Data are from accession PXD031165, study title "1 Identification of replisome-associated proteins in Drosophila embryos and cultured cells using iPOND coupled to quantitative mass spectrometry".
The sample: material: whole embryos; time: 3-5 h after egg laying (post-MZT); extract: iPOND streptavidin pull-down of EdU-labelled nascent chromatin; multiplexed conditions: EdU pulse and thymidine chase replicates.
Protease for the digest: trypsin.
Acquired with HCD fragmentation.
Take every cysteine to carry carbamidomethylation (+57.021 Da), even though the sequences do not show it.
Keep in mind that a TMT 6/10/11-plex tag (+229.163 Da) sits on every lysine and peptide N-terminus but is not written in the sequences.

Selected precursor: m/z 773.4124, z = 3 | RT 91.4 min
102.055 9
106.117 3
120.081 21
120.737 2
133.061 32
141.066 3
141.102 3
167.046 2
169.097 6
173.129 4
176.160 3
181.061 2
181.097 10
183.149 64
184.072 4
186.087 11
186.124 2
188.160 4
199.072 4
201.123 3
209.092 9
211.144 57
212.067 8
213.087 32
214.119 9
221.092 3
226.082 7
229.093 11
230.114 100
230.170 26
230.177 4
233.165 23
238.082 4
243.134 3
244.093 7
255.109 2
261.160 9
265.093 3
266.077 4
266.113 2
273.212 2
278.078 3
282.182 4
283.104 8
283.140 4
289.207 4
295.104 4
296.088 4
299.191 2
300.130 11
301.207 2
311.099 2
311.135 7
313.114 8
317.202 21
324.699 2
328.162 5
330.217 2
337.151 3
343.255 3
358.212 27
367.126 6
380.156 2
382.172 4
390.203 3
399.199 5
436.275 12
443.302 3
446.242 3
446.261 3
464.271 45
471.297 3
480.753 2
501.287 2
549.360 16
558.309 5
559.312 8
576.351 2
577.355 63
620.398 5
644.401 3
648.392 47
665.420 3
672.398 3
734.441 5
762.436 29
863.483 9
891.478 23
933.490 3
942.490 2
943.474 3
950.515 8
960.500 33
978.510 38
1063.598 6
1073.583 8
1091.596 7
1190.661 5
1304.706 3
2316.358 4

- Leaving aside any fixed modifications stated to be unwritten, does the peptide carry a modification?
  The answer is no.

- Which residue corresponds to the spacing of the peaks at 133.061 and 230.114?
  Delta = 97.053; match: proline (P) (residue mass 97.053).

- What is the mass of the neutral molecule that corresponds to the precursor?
  Neutral mass = 3 × (m/z − 1.00728) = 2317.215 Da.

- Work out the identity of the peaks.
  {"133.061": "y1+ +N", "230.114": "y2+ +P", "317.202": "b1+ +S", "464.271": "b2+ +F", "577.355": "b3+ +L", "648.392": "b4+ +A", "762.436": "b5+ +N", "891.478": "b6+ +E", "978.510": "b7+ +S", "1091.596": "b8+ +I", "1190.661": "b9+ +V", "1304.706": "b10+ +N", "213.087": "y2-NH3+", "446.261": "b2-H2O+", "960.500": "b7-H2O+", "1073.583": "b8-H2O+", "289.207": "a1+", "436.275": "a2+", "549.360": "a3+", "620.398": "a4+", "734.441": "a5+", "863.483": "a6+", "950.515": "a7+", "1063.598": "a8+", "141.102": "int AP-CO", "169.097": "int AP", "173.129": "int SI-CO", "183.149": "int PI-CO", "186.087": "int AN", "186.124": "int VN-CO", "201.123": "int SI", "211.144": "int PI", "214.119": "int VN", "226.082": "int NE-H2O", "229.093": "int NN", "233.165": "int FL-CO", "243.134": "int IE", "244.093": "int NE", "261.160": "int FL", "282.182": "int API", "283.140": "int NAP", "300.130": "int NNA", "328.162": "int VNN", "358.212": "int PIF", "390.203": "int FIE", "399.199": "int VNNA", "446.242": "int FLAN", "471.297": "int PIFI", "102.055": "immonium E", "120.081": "immonium F", "230.170": "intact tag"}

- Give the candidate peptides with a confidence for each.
  SFLANESIVNNAPIFIEPN [confident]

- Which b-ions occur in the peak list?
  b1, b2, b3, b4, b5, b6, b7, b8, b9 and b10.